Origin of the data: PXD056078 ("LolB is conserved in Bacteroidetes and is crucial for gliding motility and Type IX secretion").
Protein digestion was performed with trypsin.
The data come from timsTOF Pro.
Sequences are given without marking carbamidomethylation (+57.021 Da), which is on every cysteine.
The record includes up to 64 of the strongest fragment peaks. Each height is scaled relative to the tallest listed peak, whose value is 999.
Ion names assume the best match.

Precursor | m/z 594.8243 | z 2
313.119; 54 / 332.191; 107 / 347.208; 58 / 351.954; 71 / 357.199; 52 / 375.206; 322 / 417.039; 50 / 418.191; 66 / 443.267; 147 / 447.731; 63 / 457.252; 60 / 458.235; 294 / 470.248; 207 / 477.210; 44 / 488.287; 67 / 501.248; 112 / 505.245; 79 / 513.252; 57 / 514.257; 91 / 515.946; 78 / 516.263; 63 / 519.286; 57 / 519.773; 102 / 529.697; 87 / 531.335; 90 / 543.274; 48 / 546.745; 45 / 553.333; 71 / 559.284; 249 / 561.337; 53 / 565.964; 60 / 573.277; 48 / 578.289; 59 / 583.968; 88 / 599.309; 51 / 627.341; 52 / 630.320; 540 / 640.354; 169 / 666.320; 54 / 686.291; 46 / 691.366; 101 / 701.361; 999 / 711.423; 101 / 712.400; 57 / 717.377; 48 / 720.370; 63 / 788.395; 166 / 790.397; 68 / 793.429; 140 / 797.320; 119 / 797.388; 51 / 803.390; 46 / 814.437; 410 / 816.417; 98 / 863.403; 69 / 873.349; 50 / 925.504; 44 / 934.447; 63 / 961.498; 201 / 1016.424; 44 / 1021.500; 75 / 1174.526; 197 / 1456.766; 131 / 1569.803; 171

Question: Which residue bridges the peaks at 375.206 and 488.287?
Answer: Observed difference: 113.081. Matching residue: leucine or isoleucine (L/I). Residue mass: 113.084.

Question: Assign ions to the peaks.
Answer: 458.235 (y4), 559.284 (y5), 630.320 (y6), 701.361 (y7), 814.437 (y8), 961.498 (y9), 375.206 (b3), 488.287 (b4), 357.199 (b3-H2O), 347.208 (a3)

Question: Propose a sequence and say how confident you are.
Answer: INFIAATPGER
Certainty: secure

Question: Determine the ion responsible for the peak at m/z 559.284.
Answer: The peak at m/z 559.284 belongs to y5, i.e. the last 5 residues (TPGER), charge 1+.

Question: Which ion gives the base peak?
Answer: The annotation at m/z 701.361 is y7, which stands for the last 7 residues (AATPGER), charge 1+.

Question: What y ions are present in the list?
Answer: y4, y5, y6, y7, y8 and y9.

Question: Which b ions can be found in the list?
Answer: b3 and b4.